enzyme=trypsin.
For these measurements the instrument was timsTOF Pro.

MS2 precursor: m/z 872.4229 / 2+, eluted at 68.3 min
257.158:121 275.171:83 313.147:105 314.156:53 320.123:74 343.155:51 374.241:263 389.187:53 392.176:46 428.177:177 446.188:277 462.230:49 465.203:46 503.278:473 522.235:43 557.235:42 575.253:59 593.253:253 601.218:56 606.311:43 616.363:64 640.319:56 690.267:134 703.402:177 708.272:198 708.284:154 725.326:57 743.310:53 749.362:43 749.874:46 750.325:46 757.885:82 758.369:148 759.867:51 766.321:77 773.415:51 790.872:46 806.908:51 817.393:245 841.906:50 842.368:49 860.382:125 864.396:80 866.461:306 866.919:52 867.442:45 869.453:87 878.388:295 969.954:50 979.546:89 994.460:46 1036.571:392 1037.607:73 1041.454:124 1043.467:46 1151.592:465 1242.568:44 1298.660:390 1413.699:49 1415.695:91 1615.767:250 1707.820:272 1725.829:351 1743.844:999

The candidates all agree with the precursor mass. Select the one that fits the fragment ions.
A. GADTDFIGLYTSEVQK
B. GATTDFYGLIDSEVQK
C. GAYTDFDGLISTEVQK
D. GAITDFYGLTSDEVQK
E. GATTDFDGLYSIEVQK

Option E, GATTDFDGLYSIEVQK. How many b and y ions match? 4 for A, 10 for B, 4 for C, 4 for D and 18 for E.

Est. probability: 99%
Peak annotations:
1743.844	precursor
503.278	y4
1151.592	y10
1036.571	y9
1298.660	y11
866.461	y7
878.388	b9
446.188	b5
374.241	y3
593.253	b6
1615.767	y14
428.177	b5-H2O
703.402	y6
708.284	b7
690.267	b7-H2O
860.382	b9-H2O
1041.454	b10
313.147	b4-H2O
979.546	y8
275.171	y2
757.885	y13 2+
320.123	int FDG
616.363	y5
575.253	b6-H2O
1413.699	y12
749.362	y13-NH3 2+